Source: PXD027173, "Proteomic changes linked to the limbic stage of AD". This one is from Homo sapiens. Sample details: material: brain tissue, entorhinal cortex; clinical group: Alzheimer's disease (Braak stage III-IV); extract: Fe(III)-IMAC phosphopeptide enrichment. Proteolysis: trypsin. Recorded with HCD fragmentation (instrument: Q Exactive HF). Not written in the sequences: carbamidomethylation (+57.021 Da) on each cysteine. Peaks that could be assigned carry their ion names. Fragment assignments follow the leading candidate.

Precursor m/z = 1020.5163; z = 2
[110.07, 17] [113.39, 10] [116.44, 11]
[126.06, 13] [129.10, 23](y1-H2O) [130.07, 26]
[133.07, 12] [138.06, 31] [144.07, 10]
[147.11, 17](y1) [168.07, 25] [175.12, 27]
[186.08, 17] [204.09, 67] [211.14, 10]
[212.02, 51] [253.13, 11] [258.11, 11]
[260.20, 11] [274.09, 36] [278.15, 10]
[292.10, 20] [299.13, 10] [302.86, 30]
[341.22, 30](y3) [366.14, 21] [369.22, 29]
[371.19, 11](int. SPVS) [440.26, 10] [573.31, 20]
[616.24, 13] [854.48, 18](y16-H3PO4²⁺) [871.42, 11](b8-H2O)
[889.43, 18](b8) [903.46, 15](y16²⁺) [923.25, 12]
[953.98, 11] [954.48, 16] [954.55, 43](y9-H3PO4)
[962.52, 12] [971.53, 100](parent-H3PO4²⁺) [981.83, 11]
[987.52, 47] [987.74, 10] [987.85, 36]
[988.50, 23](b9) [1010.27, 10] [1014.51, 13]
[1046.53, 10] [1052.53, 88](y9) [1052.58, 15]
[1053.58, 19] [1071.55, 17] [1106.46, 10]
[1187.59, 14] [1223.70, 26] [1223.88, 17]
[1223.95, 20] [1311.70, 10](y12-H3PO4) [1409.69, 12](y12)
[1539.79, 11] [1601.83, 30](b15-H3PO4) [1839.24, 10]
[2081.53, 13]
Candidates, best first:
1. FSPVSIEEVPPRPPS[+79.9663]PPK, probability 90%
PTMs: phosphorylation on S15; Formula: C91H143N22O29P; Calculated monoisotopic mass: 2039.0129 Da; Mass error: +2.5 ppm; Explained intensity: 33%; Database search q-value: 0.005; From protein: Solute carrier family 15 member 2 (SLC15A2, Q16348); Taxon: Homo sapiens; Specificity: one end was not made by the enzyme; Order not fixed by the main ion series: F1-S2, P3-I6, P10-S15